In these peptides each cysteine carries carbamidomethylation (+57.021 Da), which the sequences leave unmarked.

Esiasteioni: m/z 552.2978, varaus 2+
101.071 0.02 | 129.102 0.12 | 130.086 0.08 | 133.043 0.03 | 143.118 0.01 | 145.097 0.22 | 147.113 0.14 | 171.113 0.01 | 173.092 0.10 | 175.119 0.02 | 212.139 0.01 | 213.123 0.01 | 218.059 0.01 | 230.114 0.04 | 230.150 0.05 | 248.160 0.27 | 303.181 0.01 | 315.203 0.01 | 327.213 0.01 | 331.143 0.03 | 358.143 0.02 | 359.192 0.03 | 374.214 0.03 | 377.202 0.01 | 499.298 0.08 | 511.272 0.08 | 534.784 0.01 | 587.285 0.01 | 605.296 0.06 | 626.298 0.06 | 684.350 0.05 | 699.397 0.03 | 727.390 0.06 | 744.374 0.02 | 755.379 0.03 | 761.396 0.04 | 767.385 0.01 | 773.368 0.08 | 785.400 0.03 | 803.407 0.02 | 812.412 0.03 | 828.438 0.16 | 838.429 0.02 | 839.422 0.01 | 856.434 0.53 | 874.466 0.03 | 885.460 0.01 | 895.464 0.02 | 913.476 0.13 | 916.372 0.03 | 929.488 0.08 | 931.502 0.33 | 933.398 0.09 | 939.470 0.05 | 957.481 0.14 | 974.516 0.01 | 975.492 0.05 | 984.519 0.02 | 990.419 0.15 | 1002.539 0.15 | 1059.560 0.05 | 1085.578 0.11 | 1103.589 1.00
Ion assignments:
147.113 → y1 +K
248.160 → y2 +T
377.202 → y3 +E
605.296 → y5 +PM
761.396 → y6 +R
931.502 → y8 +GL
1002.539 → y9 +A
173.092 → b2 +TA
230.114 → b3 +G
499.298 → b5 +LR
727.390 → b7 +PM
856.434 → b8 +E
957.481 → b9 +T
129.102 → y1-H2O
130.086 → y1-NH3
230.150 → y2-H2O
359.192 → y3-H2O
587.285 → y5-H2O
744.374 → y6-NH3
984.519 → y9-H2O
838.429 → b8-H2O
939.470 → b9-H2O
145.097 → a2
699.397 → a7
828.438 → a8
929.488 → a9
1103.589 → p
143.118 → GL-CO internal
171.113 → GL internal
327.213 → GLR internal
358.143 → PME internal
Candidate: TAGLRPMETK (99%)
Chemical formula: C46H82N14O15S
Calculated mass: 1102.5805 Da
Share of listed intensity explained: 75%
Bonds covered: 8 of 9
Measured neutral mass: 1102.581 Da

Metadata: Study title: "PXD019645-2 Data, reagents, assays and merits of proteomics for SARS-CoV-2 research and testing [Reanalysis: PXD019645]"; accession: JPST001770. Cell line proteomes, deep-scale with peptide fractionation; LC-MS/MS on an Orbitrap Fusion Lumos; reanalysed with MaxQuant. Digestion enzyme: trypsin. Note that the instrument was Orbitrap Fusion Lumos.